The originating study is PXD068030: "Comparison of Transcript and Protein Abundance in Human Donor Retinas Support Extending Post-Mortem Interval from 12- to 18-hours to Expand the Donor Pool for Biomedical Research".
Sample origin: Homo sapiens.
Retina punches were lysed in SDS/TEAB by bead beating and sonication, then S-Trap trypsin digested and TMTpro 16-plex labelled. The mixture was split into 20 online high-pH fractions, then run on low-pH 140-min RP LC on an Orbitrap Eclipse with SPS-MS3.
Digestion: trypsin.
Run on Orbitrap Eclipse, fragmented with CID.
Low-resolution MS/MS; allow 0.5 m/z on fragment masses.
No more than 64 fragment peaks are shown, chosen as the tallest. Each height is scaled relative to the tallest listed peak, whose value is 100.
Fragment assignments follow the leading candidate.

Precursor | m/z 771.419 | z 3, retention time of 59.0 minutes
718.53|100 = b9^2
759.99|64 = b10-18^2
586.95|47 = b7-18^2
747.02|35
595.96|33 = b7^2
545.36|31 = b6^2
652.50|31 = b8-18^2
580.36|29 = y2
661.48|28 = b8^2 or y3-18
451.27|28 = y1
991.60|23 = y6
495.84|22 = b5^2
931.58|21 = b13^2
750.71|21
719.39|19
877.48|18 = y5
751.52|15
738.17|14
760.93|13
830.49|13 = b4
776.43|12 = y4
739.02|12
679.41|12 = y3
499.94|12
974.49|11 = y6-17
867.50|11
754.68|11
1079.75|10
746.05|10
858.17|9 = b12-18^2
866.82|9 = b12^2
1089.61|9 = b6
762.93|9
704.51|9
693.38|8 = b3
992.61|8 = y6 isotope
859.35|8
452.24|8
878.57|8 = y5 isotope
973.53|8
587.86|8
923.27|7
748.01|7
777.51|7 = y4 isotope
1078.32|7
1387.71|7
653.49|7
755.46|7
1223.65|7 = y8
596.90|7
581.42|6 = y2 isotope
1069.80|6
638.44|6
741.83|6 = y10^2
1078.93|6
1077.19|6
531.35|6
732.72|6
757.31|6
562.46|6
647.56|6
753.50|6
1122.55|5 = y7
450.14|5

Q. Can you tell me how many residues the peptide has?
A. It contains 14 residues.

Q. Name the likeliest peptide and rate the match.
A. [TMTpro]-FLQHC[Carbamidomethyl]VTMNTPVEK[TMTpro] - 0.99

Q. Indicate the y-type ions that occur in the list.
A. y1, y2, y3, y4, y5, y6, y7, y8 and y10.

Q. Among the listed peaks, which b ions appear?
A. b3, b4, b5, b6, b7, b9, b12 and b13.

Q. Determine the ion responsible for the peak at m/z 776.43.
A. m/z 776.43 corresponds to y4, i.e. the last 4 residues (PVEK), charge 1+.

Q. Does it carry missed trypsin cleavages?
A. Missed sites: 0.